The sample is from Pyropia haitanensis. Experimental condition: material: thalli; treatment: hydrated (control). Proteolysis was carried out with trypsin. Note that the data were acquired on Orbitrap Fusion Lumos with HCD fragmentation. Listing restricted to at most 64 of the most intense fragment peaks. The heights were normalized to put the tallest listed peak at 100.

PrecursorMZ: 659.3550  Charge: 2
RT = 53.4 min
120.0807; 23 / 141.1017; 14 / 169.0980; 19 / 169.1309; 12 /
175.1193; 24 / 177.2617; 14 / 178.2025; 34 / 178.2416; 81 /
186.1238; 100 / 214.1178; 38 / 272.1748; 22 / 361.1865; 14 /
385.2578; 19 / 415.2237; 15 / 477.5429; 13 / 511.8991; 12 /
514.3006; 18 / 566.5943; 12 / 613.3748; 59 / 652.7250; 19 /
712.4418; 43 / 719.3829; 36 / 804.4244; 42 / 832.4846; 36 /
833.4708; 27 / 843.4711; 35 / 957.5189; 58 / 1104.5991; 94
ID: NVFNMVVEIPR (99%)
Modified residues: none | Molecular formula: C59H96N16O16S | Calculated mass: 1316.6911 Da | Error: +3.3 ppm | Matched intensity: 59% | Cleavages seen: 9 of 10 | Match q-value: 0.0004 | From protein: Uncharacterized protein (I4F81_006861, A0ACC3C365) | Position in protein: 59-69 | Measured neutral mass: 1316.695 Da | Order not shown by the fragments: N1-V2
Labelled peaks: imm(F) = 120.0807 | y1 = 175.1193 | a2 = 186.1238 | b2 = 214.1178 | y2 = 272.1748 | b3 = 361.1865 | y3 = 385.2578 | y4 = 514.3006 | y5 = 613.3748 | y6 = 712.4418 | y7 = 843.4711 | y8 = 957.5189 | y9 = 1104.5991